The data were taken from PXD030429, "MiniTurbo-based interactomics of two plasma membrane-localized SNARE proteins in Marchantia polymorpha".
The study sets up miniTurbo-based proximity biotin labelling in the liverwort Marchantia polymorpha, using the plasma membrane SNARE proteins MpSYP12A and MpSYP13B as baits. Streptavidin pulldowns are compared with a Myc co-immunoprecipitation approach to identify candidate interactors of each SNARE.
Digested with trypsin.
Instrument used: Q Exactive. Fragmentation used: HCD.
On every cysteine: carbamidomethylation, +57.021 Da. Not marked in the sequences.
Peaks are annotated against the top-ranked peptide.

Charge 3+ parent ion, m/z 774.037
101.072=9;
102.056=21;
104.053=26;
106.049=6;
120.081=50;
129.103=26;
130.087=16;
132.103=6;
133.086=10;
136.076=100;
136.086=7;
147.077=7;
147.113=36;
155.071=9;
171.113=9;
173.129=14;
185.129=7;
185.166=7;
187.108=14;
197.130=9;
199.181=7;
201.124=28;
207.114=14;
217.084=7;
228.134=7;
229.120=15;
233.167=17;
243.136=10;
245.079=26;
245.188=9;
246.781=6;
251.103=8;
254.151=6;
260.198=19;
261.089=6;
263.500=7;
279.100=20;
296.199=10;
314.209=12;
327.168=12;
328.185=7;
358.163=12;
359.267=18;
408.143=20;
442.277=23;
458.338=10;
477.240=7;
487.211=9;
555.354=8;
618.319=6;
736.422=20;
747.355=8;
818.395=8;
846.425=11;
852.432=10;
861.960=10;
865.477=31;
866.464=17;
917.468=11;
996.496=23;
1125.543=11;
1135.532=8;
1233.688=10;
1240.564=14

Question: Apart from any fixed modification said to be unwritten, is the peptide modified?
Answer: None to report.

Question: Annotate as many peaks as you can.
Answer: y(1) +K = 147.113 | y(2) +I = 260.198 | y(3) +V = 359.267 | y(4) +V = 458.338 | y(6) +DY = 736.422 | y(7) +E = 865.477 | y(8) +M = 996.496 | y(9) +E = 1125.543 | y(10) +D = 1240.564 | b(5) = 618.319 | b(6) +E = 747.355 | b(7) +V = 846.425 | b(8) +A = 917.468 | y(1)-H2O = 129.103 | y(1)-NH3 = 130.087 | b(4)-H2O = 487.211 | a(2) = 233.167 | VA internal = 171.113 | LD-CO internal = 201.124 | DE-CO internal = 217.084 | LD internal = 229.120 | EL internal = 243.136 | DE internal = 245.079 | YD-CO internal = 251.103 | EM internal = 261.089 | YD internal = 279.100 | LDE internal = 358.163 | YDE internal = 408.143 | imm(E) = 102.056 | imm(M) = 104.053 | imm(F) = 120.081 | imm(Y) = 136.076

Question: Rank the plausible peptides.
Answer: FLDELEVAYDEMEDYVVIK, probability 0.99

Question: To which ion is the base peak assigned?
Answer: The ion imm(Y) accounts for m/z 136.076: the immonium ion of tyrosine.

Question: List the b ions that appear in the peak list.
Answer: b5, b6, b7 and b8.

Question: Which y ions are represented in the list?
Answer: y1, y2, y3, y4, y6, y7, y8, y9 and y10.

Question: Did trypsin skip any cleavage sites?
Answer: There are none.